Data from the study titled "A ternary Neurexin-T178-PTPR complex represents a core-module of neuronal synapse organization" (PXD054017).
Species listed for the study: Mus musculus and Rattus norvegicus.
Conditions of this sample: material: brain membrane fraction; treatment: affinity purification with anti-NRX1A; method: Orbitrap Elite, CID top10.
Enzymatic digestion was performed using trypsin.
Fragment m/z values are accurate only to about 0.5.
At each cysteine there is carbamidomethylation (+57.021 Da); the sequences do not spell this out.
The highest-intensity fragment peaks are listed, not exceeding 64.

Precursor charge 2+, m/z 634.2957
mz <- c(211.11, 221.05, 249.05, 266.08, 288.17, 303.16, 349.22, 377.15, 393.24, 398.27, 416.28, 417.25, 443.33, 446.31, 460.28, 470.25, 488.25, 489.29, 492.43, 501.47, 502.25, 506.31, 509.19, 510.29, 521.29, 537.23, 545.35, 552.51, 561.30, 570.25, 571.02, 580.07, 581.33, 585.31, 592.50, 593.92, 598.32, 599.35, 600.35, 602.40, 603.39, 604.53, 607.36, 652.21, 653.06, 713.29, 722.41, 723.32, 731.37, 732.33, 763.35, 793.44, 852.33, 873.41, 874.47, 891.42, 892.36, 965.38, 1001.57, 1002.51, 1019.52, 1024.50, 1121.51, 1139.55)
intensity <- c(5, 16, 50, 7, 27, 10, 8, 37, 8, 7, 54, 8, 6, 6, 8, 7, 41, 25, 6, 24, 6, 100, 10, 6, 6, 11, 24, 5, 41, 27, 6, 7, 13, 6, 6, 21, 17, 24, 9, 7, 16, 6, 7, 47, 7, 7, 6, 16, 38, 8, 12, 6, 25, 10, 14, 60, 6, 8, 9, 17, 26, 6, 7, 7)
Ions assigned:
| m/z | ion |
|---|---|
| 221.05 | a2+ |
| 249.05 | b2+ |
| 303.16 | y2+ |
| 349.22 | a3+ |
| 377.15 | b3+ |
| 398.27 | y3-H2O+ |
| 416.28 | y3+ |
| 417.25 | y3+ isotope |
| 446.31 | y7++ |
| 501.47 | y8-H2O++ |
| 509.19 | a4+ |
| 537.23 | b4+ |
| 545.35 | y4+ |
| 561.30 | b9++ |
| 598.32 | y5-H2O+ |
| 599.35 | y5-NH3+ |
| 600.35 | y5-NH3+ isotope |
| 652.21 | b5+ |
| 653.06 | b5+ isotope |
| 723.32 | b6+ |
| 731.37 | y6+ |
| 732.33 | y6+ isotope |
| 852.33 | b7+ |
| 873.41 | y7-H2O+ |
| 874.47 | y7-NH3+ |
| 891.42 | y7+ |
| 892.36 | y7+ isotope |
| 965.38 | b8+ |
| 1001.57 | y8-H2O+ |
| 1002.51 | y8-NH3+ |
| 1019.52 | y8+ |
| 1121.51 | b9+ |
| 1139.55 | y9-NH3+ |
Matches:
  (pyro)-QHQCDAELRK (prob. 99%)
Elemental formula: C51H82N18O18S; Matched intensity: 61%; Bonds covered: 8 of 9; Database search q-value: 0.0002; Neutral mass: 1266.577 Da